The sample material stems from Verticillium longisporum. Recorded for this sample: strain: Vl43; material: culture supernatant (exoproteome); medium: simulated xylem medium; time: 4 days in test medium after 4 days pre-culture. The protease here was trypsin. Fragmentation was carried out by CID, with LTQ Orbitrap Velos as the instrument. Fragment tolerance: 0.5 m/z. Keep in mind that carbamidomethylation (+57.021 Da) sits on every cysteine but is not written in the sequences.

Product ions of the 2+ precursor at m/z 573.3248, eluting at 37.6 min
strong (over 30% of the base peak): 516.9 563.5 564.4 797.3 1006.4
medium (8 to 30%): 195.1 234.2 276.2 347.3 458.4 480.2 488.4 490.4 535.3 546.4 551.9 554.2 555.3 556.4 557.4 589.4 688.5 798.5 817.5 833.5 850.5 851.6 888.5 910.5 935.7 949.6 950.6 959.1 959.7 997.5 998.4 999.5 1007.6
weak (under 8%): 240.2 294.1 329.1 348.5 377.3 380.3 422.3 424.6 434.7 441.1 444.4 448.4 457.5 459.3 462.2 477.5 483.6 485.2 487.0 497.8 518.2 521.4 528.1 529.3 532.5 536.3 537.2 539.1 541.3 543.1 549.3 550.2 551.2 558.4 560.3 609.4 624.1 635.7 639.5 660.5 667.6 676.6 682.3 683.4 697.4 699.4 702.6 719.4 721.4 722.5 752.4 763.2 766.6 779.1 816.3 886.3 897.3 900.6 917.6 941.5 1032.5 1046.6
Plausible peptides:
1. VSAAEVTEVLK (confident, 99%)
Molecular formula: C50H88N12O18 | Intensity explained: 17% | Bonds covered: 8 of 10 | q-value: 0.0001
What each peak is: 240.2 = b3-H2O | 329.1 = b4 | 458.4 = b5 | 488.4 = y4 | 557.4 = b6 | 558.4 = b6 13C | 589.4 = y5 | 688.5 = y6 | 817.5 = y7 | 888.5 = y8 | 941.5 = y9-H2O | 959.7 = y9 | 999.5 = b10 | 1046.6 = y10